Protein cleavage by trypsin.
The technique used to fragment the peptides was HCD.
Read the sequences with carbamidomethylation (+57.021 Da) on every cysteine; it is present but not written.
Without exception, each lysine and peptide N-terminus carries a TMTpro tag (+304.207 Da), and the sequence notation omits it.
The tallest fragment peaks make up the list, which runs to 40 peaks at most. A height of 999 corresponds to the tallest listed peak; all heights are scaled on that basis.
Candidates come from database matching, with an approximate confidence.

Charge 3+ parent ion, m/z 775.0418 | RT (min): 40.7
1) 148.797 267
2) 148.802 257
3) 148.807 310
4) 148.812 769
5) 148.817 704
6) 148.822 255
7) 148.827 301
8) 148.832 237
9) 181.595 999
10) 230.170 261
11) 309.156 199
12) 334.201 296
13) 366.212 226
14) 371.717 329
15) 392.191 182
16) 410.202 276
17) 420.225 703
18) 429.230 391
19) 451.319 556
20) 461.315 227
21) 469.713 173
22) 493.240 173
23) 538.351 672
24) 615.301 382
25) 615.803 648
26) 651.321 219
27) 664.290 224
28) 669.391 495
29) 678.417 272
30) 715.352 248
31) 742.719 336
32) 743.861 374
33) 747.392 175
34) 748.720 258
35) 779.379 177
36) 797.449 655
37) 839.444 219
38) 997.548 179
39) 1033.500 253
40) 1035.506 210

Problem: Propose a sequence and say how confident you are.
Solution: RHS(+79.97)GDFGADAQGAMSK (very high, 99%)

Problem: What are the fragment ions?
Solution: 420.225 = b5-H3PO4(2+) | 538.351 = y2 | 797.449 = y5 | 451.319 = y1 | 669.391 = y3 | 615.301 = b9-H3PO4(2+) | 334.201 = b3-H3PO4(2+) | 461.315 = b1 | 664.290 = b9(2+) | 839.444 = b5-H3PO4

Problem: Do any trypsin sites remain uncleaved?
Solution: 1: after R1.

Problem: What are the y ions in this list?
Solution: y1, y2, y3 and y5.

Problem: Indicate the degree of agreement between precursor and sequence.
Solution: -1.6 ppm, based on a calculated m/z of 775.0431.